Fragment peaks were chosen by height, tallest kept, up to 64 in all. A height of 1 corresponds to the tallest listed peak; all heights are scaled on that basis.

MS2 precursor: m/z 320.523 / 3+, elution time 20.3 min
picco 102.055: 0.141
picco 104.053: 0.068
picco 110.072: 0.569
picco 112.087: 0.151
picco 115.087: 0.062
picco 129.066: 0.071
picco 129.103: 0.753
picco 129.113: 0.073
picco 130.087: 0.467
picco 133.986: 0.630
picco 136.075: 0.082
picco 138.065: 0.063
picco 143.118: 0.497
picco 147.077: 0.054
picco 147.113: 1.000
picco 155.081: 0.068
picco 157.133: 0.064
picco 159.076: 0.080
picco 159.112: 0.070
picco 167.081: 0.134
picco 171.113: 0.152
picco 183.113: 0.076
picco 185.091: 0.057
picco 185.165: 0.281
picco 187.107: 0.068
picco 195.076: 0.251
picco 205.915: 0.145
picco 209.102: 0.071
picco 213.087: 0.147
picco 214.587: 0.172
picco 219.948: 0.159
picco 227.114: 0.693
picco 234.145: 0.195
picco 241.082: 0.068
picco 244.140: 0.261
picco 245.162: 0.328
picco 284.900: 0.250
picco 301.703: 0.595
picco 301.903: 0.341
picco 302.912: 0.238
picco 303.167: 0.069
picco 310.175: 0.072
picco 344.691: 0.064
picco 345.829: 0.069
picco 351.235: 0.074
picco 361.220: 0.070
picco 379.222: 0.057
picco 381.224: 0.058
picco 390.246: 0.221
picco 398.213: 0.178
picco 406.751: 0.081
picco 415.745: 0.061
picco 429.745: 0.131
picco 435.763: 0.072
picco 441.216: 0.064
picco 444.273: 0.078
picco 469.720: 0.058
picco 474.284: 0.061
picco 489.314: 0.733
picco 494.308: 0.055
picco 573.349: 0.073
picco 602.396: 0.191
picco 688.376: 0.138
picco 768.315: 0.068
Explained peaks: 147.113 y1 +K | 234.145 y2 +S | 390.246 y3 +R | 489.314 y4 +V | 245.162 y4^2 | 602.396 y5 +I | 301.703 y5^2 | 351.235 y6^2 +V | 129.103 y1-H2O | 130.087 y1-NH3 | 406.751 y7-H2O^2 | 241.082 b2-H2O | 102.055 a1 | 112.087 immonium R-NH3 | 129.113 immonium R
Peptide candidates:
1) EEVIVRSK	0.99
PTMs: none | Calculated monoisotopic mass: 958.5447 Da | Cleavages seen: 6 of 7 | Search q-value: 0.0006 | Source protein: Reticulon-4 (Rtn4, Q99P72) | Protein positions: 305-312 | Protein's organism: Mus musculus | Stretches of unproven order: none

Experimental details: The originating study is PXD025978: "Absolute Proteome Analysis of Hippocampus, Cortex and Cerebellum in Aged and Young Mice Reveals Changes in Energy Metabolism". The sample under study is from Mus musculus. Brain regions lysed in SDS; MED FASP digestion with LysC then trypsin without cysteine alkylation; LC-MS/MS on Q Exactive HF; MaxQuant analysis with total protein approach quantification. The sample: strain: C57BL/10J; extract: SDS lysate, MED FASP LysC and trypsin digest. Proteolysis was carried out with trypsin. Instrument = Q Exactive HF; fragmentation = HCD.